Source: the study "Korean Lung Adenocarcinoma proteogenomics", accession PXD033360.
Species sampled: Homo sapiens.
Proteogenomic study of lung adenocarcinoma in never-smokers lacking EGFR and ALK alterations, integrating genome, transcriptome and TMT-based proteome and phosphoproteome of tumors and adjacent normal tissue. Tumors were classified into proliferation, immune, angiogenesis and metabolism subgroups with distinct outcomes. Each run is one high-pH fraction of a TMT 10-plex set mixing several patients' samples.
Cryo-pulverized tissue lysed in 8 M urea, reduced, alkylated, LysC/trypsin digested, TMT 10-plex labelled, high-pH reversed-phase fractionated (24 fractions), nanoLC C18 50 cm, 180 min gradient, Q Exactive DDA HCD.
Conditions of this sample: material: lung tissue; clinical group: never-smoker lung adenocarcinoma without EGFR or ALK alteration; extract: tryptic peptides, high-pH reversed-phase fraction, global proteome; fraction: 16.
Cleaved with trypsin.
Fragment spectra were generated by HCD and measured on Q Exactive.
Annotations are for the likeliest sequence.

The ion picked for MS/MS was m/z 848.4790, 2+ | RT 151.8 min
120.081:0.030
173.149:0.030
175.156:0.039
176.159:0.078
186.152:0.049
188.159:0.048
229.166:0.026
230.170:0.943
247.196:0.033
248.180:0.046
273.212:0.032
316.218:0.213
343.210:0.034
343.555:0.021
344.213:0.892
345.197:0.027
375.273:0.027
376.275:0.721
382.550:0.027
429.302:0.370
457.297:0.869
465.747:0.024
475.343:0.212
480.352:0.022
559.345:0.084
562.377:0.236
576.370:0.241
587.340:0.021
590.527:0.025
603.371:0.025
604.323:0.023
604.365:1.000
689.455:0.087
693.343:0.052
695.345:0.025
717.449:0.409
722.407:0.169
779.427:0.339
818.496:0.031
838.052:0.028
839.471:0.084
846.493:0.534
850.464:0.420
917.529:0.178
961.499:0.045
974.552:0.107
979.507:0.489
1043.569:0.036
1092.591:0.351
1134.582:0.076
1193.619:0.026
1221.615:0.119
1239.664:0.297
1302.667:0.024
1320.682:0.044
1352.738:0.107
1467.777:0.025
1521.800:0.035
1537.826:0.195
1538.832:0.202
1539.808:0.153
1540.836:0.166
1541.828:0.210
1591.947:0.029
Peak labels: 120.081 imm F | 230.170 intact tag | 316.218 a1 | 344.213 b1 | 376.275 y1 | 429.302 a2 | 457.297 b2 | 475.343 y2 | 562.377 y3 | 576.370 a3 | 587.340 b3-NH3 | 604.365 b3 | 689.455 a4 | 717.449 b4 | 722.407 y4 | 779.427 y5 | 818.496 a5 | 839.471 precursor-H2O++ | 846.493 b5 | 850.464 y6 | 917.529 b6 | 961.499 y7-H2O | 974.552 b7 | 979.507 y7 | 1092.591 y8 | 1134.582 b8 | 1193.619 a9 | 1221.615 b9 | 1239.664 y9 | 1302.667 b10-H2O | 1320.682 b10 | 1352.738 y10
Ranked matches:
* [TMT6plex]-NLFIEAGC[Carbamidomethyl]SVK[TMT6plex] [very strong, 99%]
Elemental formula: C70[13C]8H128N16[15N]2O21S
Theoretical neutral mass: 1694.9431 Da
Precursor mass error: +0.2 ppm
Explained intensity: 84%
Bonds covered: 10 of 10
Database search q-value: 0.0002
From protein: Polypyrimidine tract-binding protein 3 (PTBP3, O95758)
Location: 493-503
Organism: Homo sapiens
Precursor neutral mass: 1694.943 Da
Residues the ladder does not order: none